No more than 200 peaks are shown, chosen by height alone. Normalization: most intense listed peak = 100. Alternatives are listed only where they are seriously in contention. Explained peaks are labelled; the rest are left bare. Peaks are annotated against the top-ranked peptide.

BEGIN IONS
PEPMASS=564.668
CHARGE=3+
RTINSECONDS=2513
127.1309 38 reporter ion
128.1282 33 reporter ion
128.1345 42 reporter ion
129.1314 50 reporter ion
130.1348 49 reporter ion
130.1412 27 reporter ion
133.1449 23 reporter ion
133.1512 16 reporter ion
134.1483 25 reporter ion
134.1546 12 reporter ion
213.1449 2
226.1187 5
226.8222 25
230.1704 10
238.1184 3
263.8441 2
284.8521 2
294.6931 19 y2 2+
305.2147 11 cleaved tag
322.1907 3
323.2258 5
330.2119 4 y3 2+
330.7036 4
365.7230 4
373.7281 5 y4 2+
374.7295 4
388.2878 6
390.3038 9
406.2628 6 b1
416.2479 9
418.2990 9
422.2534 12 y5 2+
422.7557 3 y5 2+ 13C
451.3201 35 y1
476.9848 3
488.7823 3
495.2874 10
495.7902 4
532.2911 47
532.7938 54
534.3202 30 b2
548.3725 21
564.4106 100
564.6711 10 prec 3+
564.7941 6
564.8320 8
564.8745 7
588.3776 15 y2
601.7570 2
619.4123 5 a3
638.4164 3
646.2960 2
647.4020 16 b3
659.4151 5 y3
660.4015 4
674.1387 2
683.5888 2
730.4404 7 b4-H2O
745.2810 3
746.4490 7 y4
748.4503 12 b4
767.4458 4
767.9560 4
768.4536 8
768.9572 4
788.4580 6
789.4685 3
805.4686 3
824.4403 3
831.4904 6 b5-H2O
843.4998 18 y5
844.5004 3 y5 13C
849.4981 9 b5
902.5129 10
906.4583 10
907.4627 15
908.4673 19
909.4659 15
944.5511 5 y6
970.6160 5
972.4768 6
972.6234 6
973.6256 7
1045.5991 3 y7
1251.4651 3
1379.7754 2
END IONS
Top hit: (tmtpro)-TQITTPSAHK(tmtpro)
Probability: 99%
Lower-ranked matches: n/a
Mods: a TMTpro tag on the N-terminus and a TMTpro tag on K10; Monoisotopic mass: 1690.9863 Da; Intensity explained: 52%; Backbone bonds with an ion: 9 of 9; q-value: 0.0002; From protein: Translation initiation factor IF-2 (infB, Q6MMS6); Residues: 377-386; Order taken from the database: none

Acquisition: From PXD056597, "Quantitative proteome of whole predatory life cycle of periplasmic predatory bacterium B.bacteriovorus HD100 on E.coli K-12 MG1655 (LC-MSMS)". Source species: Bdellovibrio bacteriovorus HD100. Recorded for this sample: strain: HD100 and K-12 MG1655; material: cell pellet; genotype: wild type; medium: Ca/HEPES buffer. enzyme=trypsin. Acquisition was done on Orbitrap Fusion Lumos.